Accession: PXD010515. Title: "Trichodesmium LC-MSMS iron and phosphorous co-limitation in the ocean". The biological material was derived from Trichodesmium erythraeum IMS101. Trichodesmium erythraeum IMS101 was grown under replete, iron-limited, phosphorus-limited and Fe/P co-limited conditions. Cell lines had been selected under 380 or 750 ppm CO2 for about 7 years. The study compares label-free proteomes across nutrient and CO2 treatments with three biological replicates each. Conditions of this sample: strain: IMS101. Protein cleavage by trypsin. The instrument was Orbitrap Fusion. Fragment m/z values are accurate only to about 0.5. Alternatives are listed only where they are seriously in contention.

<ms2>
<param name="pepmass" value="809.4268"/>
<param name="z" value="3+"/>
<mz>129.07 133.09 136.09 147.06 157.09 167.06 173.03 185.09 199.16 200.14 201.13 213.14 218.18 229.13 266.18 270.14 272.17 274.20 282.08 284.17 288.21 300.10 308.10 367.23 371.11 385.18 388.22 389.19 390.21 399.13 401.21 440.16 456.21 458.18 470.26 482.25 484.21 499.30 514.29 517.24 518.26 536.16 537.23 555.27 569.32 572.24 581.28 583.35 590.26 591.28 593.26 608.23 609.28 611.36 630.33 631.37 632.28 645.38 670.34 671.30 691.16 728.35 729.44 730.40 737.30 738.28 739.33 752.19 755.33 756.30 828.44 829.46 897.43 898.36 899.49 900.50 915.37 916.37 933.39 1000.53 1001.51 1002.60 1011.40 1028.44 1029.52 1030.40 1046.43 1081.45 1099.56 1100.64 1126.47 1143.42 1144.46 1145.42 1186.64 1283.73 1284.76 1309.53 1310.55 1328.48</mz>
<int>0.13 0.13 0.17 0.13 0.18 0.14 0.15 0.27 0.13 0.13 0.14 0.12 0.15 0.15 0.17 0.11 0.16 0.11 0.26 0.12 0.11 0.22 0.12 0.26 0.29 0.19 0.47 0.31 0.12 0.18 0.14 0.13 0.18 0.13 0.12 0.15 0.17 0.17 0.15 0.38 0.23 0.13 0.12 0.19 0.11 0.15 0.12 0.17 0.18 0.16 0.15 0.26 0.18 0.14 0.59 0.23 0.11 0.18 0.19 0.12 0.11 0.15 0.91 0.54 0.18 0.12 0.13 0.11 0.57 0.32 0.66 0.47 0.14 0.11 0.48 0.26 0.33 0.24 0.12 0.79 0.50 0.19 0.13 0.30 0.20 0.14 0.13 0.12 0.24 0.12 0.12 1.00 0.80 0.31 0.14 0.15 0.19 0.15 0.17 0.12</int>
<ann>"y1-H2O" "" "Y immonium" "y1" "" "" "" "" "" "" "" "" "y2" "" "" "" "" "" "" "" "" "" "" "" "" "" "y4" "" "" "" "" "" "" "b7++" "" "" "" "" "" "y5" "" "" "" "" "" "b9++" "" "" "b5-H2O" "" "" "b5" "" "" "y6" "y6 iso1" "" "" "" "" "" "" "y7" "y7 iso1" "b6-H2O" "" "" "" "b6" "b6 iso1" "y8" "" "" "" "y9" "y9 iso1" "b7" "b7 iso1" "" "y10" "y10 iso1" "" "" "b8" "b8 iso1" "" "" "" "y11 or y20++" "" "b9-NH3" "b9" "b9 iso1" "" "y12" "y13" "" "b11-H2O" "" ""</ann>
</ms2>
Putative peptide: KTNTYFC(+57.02)IDPSVTAVVIEGLAK
ID confidence: 0.99
PTMs: carbamidomethylation on C7
Elemental formula: C109H176N26O34S
Precursor error: +0.9 ppm
Bond coverage: 15 of 21
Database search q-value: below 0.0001
Species: Trichodesmium erythraeum
Precursor neutral mass: 2425.259 Da
Residues whose order the peaks leave open: K1-Y5, S11-V12, G19-L20